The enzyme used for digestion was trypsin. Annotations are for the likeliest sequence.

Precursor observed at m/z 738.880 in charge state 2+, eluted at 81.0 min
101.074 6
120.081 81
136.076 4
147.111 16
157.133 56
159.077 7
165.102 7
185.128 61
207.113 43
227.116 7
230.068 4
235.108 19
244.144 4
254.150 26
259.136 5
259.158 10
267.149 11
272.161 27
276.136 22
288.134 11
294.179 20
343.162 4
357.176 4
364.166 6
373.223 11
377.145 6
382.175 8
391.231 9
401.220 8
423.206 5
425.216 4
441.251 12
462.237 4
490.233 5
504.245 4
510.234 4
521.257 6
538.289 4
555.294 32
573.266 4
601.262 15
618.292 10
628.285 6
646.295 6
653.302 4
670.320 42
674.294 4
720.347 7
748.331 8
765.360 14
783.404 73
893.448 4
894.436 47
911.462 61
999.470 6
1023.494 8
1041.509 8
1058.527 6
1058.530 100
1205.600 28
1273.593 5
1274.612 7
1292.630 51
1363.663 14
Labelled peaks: {"147.111": "y1", "294.179": "y2", "441.251": "y3", "555.294": "y4", "670.320": "y5", "783.404": "y6", "911.462": "y7", "1058.530": "y8", "1205.600": "y9", "1292.630": "y10", "1363.663": "y11", "185.128": "b2", "272.161": "b3", "893.448": "y7-H2O", "894.436": "y7-NH3", "1041.509": "y8-NH3", "521.257": "y8-NH3++", "1274.612": "y10-H2O", "254.150": "b3-H2O", "401.220": "b4-H2O", "157.133": "a2", "159.077": "AS internal", "207.113": "SF-CO internal", "235.108": "SF internal", "276.136": "FQ internal", "343.162": "LDN internal", "357.176": "QLD internal", "364.166": "SFF-H2O internal", "377.145": "DNF internal", "382.175": "SFF internal", "423.206": "FFQ internal", "504.245": "FQLD internal", "510.234": "SFFQ internal", "120.081": "imm(F)"}
Proposed peptides:
1) LASFFQLDNFFK [0.99]
Mods: none
Formula: C73H101N15O18
Theoretical neutral mass: 1475.7449 Da
Intensity explained: 81%
Observed mass: 1475.745 Da